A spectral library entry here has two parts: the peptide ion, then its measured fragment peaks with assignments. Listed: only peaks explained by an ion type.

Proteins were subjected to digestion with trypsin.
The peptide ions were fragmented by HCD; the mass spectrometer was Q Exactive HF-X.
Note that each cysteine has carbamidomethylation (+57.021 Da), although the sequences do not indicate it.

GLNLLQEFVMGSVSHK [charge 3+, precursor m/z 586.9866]
101.073 12 imm(Q)
104.055 8 imm(M)
120.082 34 imm(F)
129.104 11 y1-H2O
143.120 100 a2
147.115 10 y1
171.116 37 b2
226.122 31 int(GSV-H2O)
244.132 40 int(GSV)
285.160 46 b3
341.224 9 int(LNL)
557.317 9 y5
614.335 43 y6
615.809 11 y11-H2O++
616.302 18 y11-NH3++
681.360 20 y12++
745.377 57 y7
844.445 26 y8
991.519 22 y9
1120.553 25 y10
1248.630 7 y11
1361.719 8 y12
Est. probability: 0.99

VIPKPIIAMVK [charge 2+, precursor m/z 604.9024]
104.055 5 imm(M)
129.104 83 y1-H2O
130.088 12 y1-NH3
147.115 18 y1
185.167 66 a2
213.163 22 b2
316.175 4 int(IAM)
386.249 10 y7++
395.271 4 int(PIIA)
448.267 7 y4
450.298 6 y8++
498.824 38 y9++
526.316 7 int(PIIAM)
561.355 10 y5
620.426 5 int(PKPIIA)
625.383 6 int(PIIAMV)
771.490 100 y7
899.592 4 y8
996.642 45 y9
Est. probability: 0.98